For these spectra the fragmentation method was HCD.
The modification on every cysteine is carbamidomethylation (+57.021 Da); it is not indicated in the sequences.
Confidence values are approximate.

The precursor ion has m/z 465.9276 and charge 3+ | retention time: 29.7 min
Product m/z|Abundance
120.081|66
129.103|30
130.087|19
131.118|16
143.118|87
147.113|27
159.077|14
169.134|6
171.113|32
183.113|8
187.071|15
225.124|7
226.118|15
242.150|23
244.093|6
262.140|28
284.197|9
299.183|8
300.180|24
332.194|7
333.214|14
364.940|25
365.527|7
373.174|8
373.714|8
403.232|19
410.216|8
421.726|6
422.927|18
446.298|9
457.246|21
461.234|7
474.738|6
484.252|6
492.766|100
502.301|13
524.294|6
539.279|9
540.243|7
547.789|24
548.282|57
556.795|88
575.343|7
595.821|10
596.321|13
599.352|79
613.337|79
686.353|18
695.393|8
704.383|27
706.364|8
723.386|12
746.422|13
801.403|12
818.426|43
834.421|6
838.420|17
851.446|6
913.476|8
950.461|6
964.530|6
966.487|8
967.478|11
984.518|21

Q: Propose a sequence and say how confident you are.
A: GLLQAARPQAQDK - 0.99

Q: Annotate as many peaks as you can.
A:
- y1-H2O+, 129.103
- y1-NH3+, 130.087
- a2+, 143.118
- y1+, 147.113
- b2+, 171.113
- internal PQ, 226.118
- internal LQ, 242.150
- internal QD, 244.093
- y2+, 262.140
- b3+, 284.197
- internal AAR, 299.183
- y3-NH3+, 373.174
- y7++, 421.726
- y8++, 457.246
- y4+, 461.234
- y9-NH3++, 484.252
- y9++, 492.766
- internal PQAQD, 540.243
- y10-H2O++, 547.789
- y10-NH3++, 548.282
- y10++, 556.795
- y11++, 613.337
- y6+, 686.353
- y9+, 984.518